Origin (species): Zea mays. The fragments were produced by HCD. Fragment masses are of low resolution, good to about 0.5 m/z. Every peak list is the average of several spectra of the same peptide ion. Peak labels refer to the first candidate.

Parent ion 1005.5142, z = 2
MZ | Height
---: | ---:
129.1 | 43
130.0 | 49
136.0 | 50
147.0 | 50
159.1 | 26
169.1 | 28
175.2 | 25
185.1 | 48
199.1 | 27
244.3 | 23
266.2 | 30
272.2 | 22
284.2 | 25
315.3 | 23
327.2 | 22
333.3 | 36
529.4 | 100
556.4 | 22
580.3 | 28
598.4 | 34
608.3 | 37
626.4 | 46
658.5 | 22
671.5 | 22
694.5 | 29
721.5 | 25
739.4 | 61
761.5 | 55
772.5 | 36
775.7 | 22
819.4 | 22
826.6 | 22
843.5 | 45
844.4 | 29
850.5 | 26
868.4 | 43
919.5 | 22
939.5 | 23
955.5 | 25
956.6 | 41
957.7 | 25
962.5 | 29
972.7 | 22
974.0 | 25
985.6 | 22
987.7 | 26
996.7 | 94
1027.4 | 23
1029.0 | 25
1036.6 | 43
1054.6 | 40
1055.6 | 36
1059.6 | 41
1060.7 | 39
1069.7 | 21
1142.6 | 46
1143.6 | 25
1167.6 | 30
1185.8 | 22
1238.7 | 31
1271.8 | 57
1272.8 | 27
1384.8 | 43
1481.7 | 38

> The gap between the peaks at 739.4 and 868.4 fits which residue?
Between the peaks lies a gap of 129.0, matching glutamate (E), for which the residue mass is 129.0.

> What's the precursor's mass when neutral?
Neutral mass = 2 × (m/z − 1.00728) = 2009.014 Da.

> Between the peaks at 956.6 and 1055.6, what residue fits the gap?
The difference is 99.0, which corresponds to valine (V), residue mass 99.1.

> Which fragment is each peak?
y3 +SVK 333.3; y5 +PV 529.4; y6 +E 658.5; y7 +N 772.5; y8 +A 843.5; y9 +L 956.6; y10 +V 1055.6; y11 +S 1142.6; y12 +E 1271.8; y13 +L 1384.8; y14++ +H 761.5; b5 626.4; b6 +L 739.4; b7 +E 868.4; b8 +S 955.5; b9 +V 1054.6; b10 +L 1167.6; b11 +A 1238.7; b13 +NE 1481.7; y1-H2O 129.1; y3-H2O 315.3; y9-NH3 939.5; b5-H2O 608.3; b6-H2O 721.5; b7-H2O 850.5; precursor-H2O++ 996.7; y8 iso1 844.4; y9 iso1 957.7; y11 iso1 1143.6; y12 iso1 1272.8

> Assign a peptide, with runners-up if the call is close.
EMLDHLESVLANEPVSVK (confidence 99%)

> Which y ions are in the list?
y3, y5, y6, y7, y8, y9, y10, y11, y12, y13 and y14.

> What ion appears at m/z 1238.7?
For m/z 1238.7, the assignment is b11: the first 11 residues (EMLDHLESVLA), charge 1+.